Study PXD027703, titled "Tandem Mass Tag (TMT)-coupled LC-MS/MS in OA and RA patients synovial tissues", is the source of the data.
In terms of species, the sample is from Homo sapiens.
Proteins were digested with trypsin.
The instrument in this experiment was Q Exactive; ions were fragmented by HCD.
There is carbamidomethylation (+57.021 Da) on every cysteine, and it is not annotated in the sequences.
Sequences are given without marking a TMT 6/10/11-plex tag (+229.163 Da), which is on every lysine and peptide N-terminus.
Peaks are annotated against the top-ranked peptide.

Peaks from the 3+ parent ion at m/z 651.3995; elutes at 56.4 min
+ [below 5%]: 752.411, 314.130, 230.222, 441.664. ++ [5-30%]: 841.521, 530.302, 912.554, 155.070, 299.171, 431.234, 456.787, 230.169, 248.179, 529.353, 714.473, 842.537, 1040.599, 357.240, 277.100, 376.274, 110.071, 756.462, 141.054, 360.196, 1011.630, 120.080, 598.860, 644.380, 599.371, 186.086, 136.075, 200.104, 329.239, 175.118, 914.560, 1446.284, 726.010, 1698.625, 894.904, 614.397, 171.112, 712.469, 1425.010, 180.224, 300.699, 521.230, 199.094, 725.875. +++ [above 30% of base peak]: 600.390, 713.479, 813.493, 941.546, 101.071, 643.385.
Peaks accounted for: y1+ at 175.118; y3+ at 360.196; y4+ at 431.234; y5+ at 530.302; y6+ at 643.385; y7+ at 756.462; y8+ at 813.493; y9+ at 941.546; y10+ at 1040.599; b1+ at 329.239; b3+ at 529.353; b4+ at 600.390; b5+ at 713.479; b6+ at 841.521; b7+ at 912.554; b8+ at 1011.630; internal AV at 171.112; internal QG at 186.086; internal QA at 200.104; internal QAV at 299.171; immonium Q at 101.071; intact tag at 230.169
Best match: VLSALQAVQGLLVAQGR
Certainty: high, 99%
Competing matches: -
Elemental formula: C84[13C]4H155N24[15N]O24 | Mass error: -0.7 ppm | Matched intensity: 68% | Bond coverage: 14 of 16 | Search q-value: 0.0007 | Protein: Angiotensinogen (AGT, P01019) | Protein positions: 171-187 | Protein's organism: Homo sapiens | Order taken from the database: L2-S3, Q15-G16